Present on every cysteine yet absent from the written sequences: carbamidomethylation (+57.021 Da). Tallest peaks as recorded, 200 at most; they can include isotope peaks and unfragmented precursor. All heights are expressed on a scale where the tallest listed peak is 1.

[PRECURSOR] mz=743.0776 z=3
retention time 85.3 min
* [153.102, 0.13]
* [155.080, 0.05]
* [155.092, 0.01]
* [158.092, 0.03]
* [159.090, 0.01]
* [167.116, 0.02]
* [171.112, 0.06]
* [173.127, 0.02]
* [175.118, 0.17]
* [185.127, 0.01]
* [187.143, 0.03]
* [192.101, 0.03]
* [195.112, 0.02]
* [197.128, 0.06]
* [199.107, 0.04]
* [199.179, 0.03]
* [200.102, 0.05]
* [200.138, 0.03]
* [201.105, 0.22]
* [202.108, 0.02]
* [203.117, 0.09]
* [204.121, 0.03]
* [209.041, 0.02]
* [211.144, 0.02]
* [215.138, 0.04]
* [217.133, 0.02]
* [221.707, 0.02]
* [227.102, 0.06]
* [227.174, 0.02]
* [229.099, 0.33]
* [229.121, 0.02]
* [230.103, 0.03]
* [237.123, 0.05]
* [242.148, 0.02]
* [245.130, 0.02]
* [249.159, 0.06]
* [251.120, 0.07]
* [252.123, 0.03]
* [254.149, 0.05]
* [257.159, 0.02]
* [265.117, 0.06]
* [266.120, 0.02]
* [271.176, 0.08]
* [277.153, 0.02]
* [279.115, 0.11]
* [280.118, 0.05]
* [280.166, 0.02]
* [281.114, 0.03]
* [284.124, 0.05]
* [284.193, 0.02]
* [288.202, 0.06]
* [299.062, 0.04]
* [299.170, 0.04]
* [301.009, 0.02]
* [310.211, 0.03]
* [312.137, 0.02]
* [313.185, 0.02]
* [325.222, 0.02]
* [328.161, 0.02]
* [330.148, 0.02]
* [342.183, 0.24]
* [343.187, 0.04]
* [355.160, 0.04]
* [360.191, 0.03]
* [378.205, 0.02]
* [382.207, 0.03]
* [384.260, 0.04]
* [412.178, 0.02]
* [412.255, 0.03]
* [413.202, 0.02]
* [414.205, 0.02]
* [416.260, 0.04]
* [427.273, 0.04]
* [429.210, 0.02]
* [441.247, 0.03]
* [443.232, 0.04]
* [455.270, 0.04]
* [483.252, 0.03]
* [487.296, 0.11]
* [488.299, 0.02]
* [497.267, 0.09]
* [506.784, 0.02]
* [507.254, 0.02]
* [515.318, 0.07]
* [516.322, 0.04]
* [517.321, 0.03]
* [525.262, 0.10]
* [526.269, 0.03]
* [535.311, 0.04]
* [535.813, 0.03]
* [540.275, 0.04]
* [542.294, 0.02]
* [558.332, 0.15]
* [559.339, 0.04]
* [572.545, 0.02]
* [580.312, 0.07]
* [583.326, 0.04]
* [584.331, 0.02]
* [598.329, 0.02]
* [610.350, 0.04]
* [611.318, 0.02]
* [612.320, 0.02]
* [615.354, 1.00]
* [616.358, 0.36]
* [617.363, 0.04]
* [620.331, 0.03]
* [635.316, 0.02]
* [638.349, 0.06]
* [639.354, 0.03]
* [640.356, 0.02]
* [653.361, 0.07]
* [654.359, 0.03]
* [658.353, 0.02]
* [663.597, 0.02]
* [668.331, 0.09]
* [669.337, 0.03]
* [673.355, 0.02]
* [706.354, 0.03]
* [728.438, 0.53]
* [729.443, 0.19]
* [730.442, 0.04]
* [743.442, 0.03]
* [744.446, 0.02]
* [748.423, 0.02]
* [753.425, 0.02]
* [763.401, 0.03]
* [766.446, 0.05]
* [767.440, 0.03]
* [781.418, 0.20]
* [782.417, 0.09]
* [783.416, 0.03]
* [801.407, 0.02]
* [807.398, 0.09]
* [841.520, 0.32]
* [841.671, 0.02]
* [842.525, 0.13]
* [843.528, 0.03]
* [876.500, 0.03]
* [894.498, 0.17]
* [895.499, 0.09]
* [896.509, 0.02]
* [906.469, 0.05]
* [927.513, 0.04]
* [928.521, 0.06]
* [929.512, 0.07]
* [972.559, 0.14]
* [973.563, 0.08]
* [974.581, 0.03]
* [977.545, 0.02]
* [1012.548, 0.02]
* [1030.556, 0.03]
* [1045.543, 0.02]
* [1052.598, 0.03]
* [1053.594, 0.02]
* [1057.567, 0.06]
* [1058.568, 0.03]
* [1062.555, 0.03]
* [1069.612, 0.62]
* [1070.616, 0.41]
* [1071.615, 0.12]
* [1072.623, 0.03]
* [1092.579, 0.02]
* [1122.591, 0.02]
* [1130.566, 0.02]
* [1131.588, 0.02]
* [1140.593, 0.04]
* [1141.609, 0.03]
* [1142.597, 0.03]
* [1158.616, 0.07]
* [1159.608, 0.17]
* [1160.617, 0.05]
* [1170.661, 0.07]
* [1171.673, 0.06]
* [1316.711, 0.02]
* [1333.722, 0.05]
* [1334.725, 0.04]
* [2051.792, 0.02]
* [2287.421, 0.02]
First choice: GAKPEGAGLLYTPMLLGAAQIR [99%]
Modifications: none; Elemental formula: C100H167N27O28S; Calculated monoisotopic mass: 2226.2195 Da; Matched intensity: 71%; Backbone bonds with an ion: 18 of 21; Protein match: ATP-binding protein (NITMOv2_0506, A0A0K2G8N2); Location: 534-555; Neutral mass: 2226.211 Da; Order taken from the database: G1-K3, P4-E5
Peak labels: 158.092 = y1-NH3, 171.112 = internal GL, 175.118 = y1, 199.107 = internal TP, 199.179 = internal LL-CO, 200.102 = internal AQ, 200.138 = internal AK, 201.105 = internal PM-CO, 202.108 = internal PM-CO M+1, 227.102 = internal PE, 227.174 = internal LL, 229.099 = internal PM, 230.103 = internal PM M+1, 237.123 = internal YT-CO, 242.148 = internal QI, 245.130 = internal ML, 249.159 = internal LY-CO, 257.159 = b3, 265.117 = internal YT, 266.120 = internal YT M+1, 271.176 = y2-NH3, 277.153 = internal LY, 284.124 = internal PEG, 284.193 = internal GLL, 288.202 = y2, 299.170 = internal GAGL, 312.137 = internal TPM-H2O, 313.185 = internal AQI, 328.161 = internal GAAQ, 330.148 = internal TPM, 342.183 = internal PML, 343.187 = internal PML M+1, 355.160 = internal PEGA, 382.207 = b9-H2O++, 412.178 = internal PEGAG, 416.260 = y3, 443.232 = internal TPML, 455.270 = internal PMLL, 483.252 = b5, 487.296 = y4, 488.299 = y4 M+1, 525.262 = internal PEGAGL, 526.269 = internal PEGAGL M+1, 535.311 = y10++, 535.813 = y10++ M+1, 540.275 = b6, 558.332 = y5, 559.339 = y5 M+1, 583.326 = internal PMLLGA, 584.331 = internal PMLLGA M+1, 598.329 = y6-NH3, 611.318 = b7, 612.320 = b7 M+1, 615.354 = y6, 616.358 = y6 M+1, 617.363 = y6 M+2, 668.331 = b8, 669.337 = b8 M+1, 728.438 = y7, 729.443 = y7 M+1, 730.442 = y7 M+2, 753.425 = a9, 763.401 = b9-H2O, 781.418 = b9, 782.417 = b9 M+1, 783.416 = b9 M+2, 841.520 = y8, 842.525 = y8 M+1, 843.528 = y8 M+2, 894.498 = b10, 895.499 = b10 M+1, 896.509 = b10 M+2, 972.559 = y9, 973.563 = y9 M+1, 1057.567 = b11, 1058.568 = b11 M+1, 1069.612 = y10, 1070.616 = y10 M+1, 1071.615 = y10 M+2, 1072.623 = y10 M+3, 1140.593 = b12-H2O, 1158.616 = b12, 1170.661 = y11, 1171.673 = y11 M+1, 1333.722 = y12, 1334.725 = y12 M+1

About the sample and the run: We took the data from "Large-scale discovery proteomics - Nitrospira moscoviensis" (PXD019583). The sample comes from Nitrospira moscoviensis. Protein digestion was performed with trypsin. These spectra were measured on Q Exactive.